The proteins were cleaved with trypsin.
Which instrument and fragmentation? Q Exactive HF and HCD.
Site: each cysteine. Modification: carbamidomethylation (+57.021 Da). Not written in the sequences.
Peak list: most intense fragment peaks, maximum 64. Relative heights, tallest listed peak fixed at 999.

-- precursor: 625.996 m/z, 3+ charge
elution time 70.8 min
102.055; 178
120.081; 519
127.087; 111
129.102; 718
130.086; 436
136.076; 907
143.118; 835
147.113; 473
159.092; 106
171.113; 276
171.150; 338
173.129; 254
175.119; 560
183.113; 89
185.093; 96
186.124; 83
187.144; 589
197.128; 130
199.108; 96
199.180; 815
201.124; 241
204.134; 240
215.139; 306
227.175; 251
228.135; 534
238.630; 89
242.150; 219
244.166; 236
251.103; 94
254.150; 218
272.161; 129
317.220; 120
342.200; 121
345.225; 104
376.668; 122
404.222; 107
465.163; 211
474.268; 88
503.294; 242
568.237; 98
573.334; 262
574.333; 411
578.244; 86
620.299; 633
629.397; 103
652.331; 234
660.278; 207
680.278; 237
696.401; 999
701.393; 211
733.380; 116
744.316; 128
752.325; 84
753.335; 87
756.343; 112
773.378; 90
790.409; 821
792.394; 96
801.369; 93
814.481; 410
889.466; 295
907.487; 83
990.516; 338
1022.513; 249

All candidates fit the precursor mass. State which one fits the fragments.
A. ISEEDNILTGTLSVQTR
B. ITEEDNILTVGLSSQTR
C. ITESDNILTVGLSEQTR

ITESDNILTVGLSEQTR, candidate C.

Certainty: very strong
Fragment assignments:
790.409,y7
620.299,y5
187.144,a2
175.119,y1
990.516,y9
215.139,b2
889.466,y8
660.278,b6
102.055,imm. E
197.128,b2-18
733.380,y6
756.343,b7-17
404.222,y3
773.378,b7